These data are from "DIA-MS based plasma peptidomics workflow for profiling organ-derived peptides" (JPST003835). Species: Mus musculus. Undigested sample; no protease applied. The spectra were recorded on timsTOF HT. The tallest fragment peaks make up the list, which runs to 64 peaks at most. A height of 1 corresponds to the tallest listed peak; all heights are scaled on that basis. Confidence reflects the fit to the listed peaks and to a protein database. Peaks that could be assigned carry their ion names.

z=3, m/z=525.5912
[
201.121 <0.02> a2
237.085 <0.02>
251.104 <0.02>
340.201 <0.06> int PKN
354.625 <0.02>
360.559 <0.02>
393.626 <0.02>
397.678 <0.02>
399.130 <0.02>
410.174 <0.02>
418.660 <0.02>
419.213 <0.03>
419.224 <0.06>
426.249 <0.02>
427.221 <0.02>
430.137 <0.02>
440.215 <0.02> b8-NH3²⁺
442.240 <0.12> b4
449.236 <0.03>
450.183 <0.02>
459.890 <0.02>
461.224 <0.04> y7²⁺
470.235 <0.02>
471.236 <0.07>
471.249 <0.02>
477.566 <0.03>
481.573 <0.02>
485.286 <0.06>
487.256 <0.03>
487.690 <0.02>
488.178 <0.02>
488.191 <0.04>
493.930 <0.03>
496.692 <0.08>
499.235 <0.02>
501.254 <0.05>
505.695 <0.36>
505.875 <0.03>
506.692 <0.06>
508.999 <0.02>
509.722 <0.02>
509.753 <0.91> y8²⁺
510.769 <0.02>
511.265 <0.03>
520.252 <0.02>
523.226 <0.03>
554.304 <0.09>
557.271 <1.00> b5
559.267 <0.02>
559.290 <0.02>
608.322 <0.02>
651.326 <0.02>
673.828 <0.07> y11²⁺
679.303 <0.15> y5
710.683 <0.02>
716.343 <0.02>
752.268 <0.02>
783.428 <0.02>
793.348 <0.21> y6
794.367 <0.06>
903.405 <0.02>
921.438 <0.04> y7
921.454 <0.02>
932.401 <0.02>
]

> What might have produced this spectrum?
* DIGRDPKNPREDY, 0.99

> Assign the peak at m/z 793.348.
The peak at m/z 793.348 comes from y6, that is, the last 6 residues (NPREDY), charge 1+.

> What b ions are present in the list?
b4 and b5.